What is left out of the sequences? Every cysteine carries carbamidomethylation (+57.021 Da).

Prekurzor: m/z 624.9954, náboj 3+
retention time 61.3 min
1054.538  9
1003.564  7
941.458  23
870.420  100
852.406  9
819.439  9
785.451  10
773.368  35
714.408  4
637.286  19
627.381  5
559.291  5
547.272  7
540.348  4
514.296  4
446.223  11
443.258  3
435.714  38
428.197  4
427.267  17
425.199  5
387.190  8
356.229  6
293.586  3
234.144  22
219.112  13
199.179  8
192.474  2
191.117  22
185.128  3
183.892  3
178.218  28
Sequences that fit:
- FASASIK(gg)IAPPETPDSK (0.99)
Mods: a diglycine remnant of ubiquitin on K7; Chemical formula: C83H133N21O28; Calculated mass: 1871.9629 Da; Intensity explained: 84%; Cleavages seen: 8 of 16; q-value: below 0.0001; Taxon: Homo sapiens; Observed mass: 1871.964 Da; Order not fixed by the main ion series: F1-A2, S3-K7, P11-E12, P14-D15, S16-K17
Peak identities: 234.14 y2+ | 446.22 y4+ | 547.27 y5+ | 773.37 y7+ | 387.19 y7++ | 870.42 y8+ | 435.71 y8++ | 941.46 y9+ | 1054.54 y10+ | 219.11 b2+ | 819.44 b7+ | 1003.56 b9+ | 852.41 y8-H2O+ | 559.29 b6-H2O+ | 191.12 a2+ | 185.13 internal IA | 356.23 internal IK(gg) | 427.27 internal K(gg)IA | 443.26 internal SIK(gg) | 514.30 internal ASIK(gg) | 540.35 internal IK(gg)IA | 637.29 internal PPETPD

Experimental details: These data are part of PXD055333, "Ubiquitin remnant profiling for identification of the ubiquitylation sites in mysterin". Origin (species): Homo sapiens. Experimental condition: strain: HEK293T; material: cells; genotype: mysterin ATPase mutant (K2426A/K2775A) overexpression; extract: K-ε-GG ubiquitin remnant peptide enrichment. Cleavage enzyme: trypsin. MS/MS on Orbitrap Fusion Lumos, fragmentation by HCD.